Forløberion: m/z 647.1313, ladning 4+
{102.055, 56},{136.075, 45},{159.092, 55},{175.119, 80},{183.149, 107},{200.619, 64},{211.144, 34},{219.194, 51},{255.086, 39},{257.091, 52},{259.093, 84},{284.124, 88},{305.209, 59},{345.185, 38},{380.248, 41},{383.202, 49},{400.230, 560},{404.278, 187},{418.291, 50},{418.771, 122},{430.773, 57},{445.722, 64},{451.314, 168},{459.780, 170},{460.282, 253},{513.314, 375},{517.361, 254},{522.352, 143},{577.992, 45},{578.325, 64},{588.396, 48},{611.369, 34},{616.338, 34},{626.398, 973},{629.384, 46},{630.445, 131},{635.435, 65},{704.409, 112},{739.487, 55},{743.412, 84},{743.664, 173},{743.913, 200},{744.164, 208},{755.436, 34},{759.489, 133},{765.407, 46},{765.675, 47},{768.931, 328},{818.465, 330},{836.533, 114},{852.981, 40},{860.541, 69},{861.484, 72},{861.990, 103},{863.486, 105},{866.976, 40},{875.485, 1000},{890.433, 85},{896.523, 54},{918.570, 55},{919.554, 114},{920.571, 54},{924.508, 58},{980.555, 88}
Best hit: [+304.2054]-VLLETPAEHLEVNPLLLPQR (0.99)
Modifications: an iTRAQ 8-plex tag on the N-terminus | Calculated monoisotopic mass: 2584.4895 Da | Share of listed intensity explained: 63% | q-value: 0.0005 | Protein: Uncharacterized protein (PTTT1_LOCUS2005, A0A8J9S1M4) | Location: 228-247 | Species: Phaeodactylum tricornutum | Precursor neutral mass: 2584.496 Da | Order not shown by the fragments: P6-L10, P18-Q19
Peak identities:
* 175.12 = y1 +R
* 400.23 = y3 +PQ
* 200.62 = y3++
* 513.31 = y4 +L
* 626.40 = y5 +L
* 739.49 = y6 +L
* 836.53 = y7 +P
* 418.77 = y7++
* 863.49 = y15++
* 404.28 = b1 +[+304.2054]-V
* 517.36 = b2 +L
* 630.45 = b3 +L
* 759.49 = b4 +E
* 860.54 = b5 +T
* 704.41 = b10++
* 768.93 = b11++ +E
* 818.47 = b12++ +V
* 875.49 = b13++ +N
* 980.56 = b15++ +PL
* 383.20 = y3-NH3
* 866.98 = b13-NH3++
* 183.15 = int. PL-CO
* 211.14 = int. PL
* 102.06 = Imm-E

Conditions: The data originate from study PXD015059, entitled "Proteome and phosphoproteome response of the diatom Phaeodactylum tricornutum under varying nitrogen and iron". Species of origin: Phaeodactylum tricornutum. Experimental condition: material: cells. Protease for the digest: trypsin. Data were collected on LTQ Orbitrap Velos.